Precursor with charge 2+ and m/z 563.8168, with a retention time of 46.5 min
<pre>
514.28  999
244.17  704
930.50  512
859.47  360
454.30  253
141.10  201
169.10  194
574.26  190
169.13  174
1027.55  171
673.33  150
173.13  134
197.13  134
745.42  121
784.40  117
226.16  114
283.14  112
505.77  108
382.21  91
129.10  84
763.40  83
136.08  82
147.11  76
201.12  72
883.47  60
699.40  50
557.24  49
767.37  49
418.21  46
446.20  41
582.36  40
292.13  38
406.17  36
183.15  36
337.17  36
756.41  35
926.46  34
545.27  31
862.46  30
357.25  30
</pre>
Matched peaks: 147.11 -> y1 +K | 244.17 -> y2 +P | 357.25 -> y3 +L | 454.30 -> y4 +P | 582.36 -> y5 +Q | 745.42 -> y6 +Y | 859.47 -> y7 +N | 930.50 -> y8 +A | 1027.55 -> y9 +P | 514.28 -> y9++ | 197.13 -> b2 +VP | 382.21 -> b4 +AN | 545.27 -> b5 +Y | 673.33 -> b6 +Q | 883.47 -> b8 +PL | 129.10 -> y1-H2O | 226.16 -> y2-H2O | 505.77 -> y9-NH3++ | 169.13 -> a2 | 141.10 -> int(PA-CO) | 169.10 -> int(PA) | 283.14 -> int(PAN) | 292.13 -> int(YQ) | 406.17 -> int(NYQ) | 446.20 -> int(PANY) | 574.26 -> int(PANYQ) | 136.08 -> Imm-Y
Putative peptide: VPANYQPLPK, firm, 99%
Formula: C53H83N13O14; Bonds covered: 9 of 9; From protein: Uncharacterized protein (RvY_15624-1, A0A1D1VWR4); Observed mass: 1125.619 Da; Order taken from the database: none

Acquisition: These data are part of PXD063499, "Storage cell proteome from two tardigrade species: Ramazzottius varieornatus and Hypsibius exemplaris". The study covers Ramazzottius varieornatus and Hypsibius exemplaris. Two tardigrade species with different desiccation tolerance were compared by proteomics of their isolated storage cells, aiming to identify protein differences that could explain the tolerance disparity. Storage cells were isolated from starved adult animals of each species. Recorded for this sample: material: storage cells; treatment: starved 48 h. The protein sample was treated with trypsin for digestion. Measured on Orbitrap Exploris 480 (HCD).